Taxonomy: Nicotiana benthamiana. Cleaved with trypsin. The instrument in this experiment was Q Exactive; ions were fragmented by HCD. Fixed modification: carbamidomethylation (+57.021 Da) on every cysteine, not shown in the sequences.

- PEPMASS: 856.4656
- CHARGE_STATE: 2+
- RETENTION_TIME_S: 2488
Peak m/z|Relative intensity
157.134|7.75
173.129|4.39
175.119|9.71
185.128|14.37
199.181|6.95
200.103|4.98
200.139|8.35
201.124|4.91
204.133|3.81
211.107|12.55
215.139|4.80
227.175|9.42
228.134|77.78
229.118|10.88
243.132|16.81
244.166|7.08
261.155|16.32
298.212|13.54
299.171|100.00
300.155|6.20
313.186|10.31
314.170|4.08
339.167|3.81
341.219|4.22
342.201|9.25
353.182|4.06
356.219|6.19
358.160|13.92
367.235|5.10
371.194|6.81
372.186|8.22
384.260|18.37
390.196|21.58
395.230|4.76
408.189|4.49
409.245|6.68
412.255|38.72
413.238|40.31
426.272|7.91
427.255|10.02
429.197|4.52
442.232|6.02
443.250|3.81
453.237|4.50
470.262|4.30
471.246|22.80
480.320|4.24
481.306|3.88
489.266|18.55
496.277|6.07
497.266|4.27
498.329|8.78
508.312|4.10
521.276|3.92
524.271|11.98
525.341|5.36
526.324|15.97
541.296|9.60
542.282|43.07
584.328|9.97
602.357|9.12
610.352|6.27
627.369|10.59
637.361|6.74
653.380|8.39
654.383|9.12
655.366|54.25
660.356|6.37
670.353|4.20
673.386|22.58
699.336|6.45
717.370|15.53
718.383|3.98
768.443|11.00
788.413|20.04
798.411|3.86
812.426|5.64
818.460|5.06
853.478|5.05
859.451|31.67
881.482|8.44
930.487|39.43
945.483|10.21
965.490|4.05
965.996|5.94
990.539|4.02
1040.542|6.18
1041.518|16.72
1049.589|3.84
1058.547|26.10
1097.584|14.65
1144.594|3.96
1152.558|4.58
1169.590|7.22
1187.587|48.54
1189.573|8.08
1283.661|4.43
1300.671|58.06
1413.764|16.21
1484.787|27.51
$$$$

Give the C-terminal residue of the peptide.
K, lysine.

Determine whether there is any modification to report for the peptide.
No, nothing to report.

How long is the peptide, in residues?
Its length is 17 residues.

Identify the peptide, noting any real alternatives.
VQAILEQAADALVEGGK (99%)

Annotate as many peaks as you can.
157.134 internal AI-CO; 185.128 internal AI; 199.181 internal IL-CO; 200.103 internal QA; 200.139 a2; 201.124 internal VE-CO; 204.133 y2; 211.107 b2-NH3; 215.139 internal LE-CO; 227.175 internal IL; 228.134 b2; 229.118 internal VE; 243.132 internal LE; 261.155 y3; 298.212 internal AIL; 299.171 b3; 300.155 internal DAL; 313.186 internal QAI; 342.201 internal LVE; 353.182 internal LEQ-H2O; 356.219 internal ILE; 371.194 internal LEQ; 372.186 y4-H2O; 384.260 a4; 390.196 y4; 395.230 b4-NH3; 412.255 b4; 413.238 internal ALVE; 426.272 internal QAIL; 427.255 internal AILE; 442.232 internal LEQA; 489.266 y5; 508.312 b5-NH3; 525.341 b5; 637.361 b6-NH3; 654.383 b6; 673.386 y7; 788.413 y8; 798.411 y16-NH3²⁺; 853.478 b8; 859.451 y9; 930.487 y10; 1040.542 y11-H2O; 1041.518 y11-NH3; 1058.547 y11; 1187.587 y12; 1300.671 y13; 1413.764 y14; 1484.787 y15

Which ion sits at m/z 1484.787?
Peak at m/z 1484.787, assigned y15: the last 15 residues (AILEQAADALVEGGK), charge 1+.

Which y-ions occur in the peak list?
y2, y3, y4, y5, y7, y8, y9, y10, y11, y12, y13, y14 and y15.

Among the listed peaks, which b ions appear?
b2, b3, b4, b5, b6 and b8.